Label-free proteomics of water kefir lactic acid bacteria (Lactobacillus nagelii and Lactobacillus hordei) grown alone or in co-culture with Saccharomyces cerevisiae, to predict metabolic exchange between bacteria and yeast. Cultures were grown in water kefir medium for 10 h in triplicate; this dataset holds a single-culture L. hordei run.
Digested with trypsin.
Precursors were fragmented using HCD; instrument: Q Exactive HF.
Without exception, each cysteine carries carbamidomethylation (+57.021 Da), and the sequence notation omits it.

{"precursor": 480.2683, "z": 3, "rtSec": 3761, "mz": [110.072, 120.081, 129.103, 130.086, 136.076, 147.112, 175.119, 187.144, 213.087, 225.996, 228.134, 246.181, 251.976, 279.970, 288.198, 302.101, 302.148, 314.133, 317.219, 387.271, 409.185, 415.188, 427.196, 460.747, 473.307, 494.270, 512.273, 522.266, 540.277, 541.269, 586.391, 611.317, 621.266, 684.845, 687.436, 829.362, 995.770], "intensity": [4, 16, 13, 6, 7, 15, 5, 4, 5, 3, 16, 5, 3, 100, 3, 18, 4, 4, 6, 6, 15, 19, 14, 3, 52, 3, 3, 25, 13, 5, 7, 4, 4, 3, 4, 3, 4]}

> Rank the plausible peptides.
TTHSIPDTLGVAVK (99%)

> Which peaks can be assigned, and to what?
y1 147.112 | y2 246.181 | y3 317.219 | y5 473.307 | y6 586.391 | y7 687.436 | b4 427.196 | b5 540.277 | y1-H2O 129.103 | y1-NH3 130.086 | b4-H2O 409.185 | b5-H2O 522.266 | internal-GVA 228.134 | internal-PDT 314.133 | Imm-H 110.072

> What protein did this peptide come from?
Ribonuclease J (rnj, A0A3S6QVY6, Liquorilactobacillus nagelii), residues 142 to 155; number of other genes with the same peptide: 1.

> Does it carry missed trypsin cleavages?
None present.

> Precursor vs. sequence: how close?
The theoretical value, m/z 480.2682, yields a relative error of +0.2 ppm.

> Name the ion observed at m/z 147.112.
m/z 147.112: y1, the last residue (K), charge 1+.